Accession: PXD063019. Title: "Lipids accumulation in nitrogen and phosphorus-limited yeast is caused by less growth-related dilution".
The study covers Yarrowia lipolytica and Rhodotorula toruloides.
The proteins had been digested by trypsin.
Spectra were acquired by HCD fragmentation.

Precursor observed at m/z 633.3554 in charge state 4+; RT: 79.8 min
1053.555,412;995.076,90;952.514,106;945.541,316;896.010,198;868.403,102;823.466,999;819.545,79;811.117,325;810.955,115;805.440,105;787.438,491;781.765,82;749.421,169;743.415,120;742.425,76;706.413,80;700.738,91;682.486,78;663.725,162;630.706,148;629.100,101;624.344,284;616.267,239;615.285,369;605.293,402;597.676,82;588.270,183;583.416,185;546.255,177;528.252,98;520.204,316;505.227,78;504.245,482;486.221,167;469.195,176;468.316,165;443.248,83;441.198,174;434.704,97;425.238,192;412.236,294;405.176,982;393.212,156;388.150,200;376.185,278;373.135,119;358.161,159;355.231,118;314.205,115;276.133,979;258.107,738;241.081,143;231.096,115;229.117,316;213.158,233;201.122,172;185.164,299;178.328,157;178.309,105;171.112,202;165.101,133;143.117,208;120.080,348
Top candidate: VANEQVVAVHDVSSLYHVPLLLK
Match confidence: high
Modified residues: none
Intensity explained: 21%
Order taken from the database: A8-V9, D11-Y16, P19-K23
Annotation: 583.416 is y5 | 682.486 is y6 | 819.545 is y7 | 742.425 is y13++ | 810.955 is y14++ | 896.010 is y16++ | 597.676 is y16+++ | 945.541 is y17++ | 630.706 is y17+++ | 995.076 is y18++ | 663.725 is y18+++ | 706.413 is y19+++ | 749.421 is y20+++ | 787.438 is y21+++ | 811.117 is y22+++ | 171.112 is b2 | 143.117 is a2 | 629.100 is precursor-NH3++++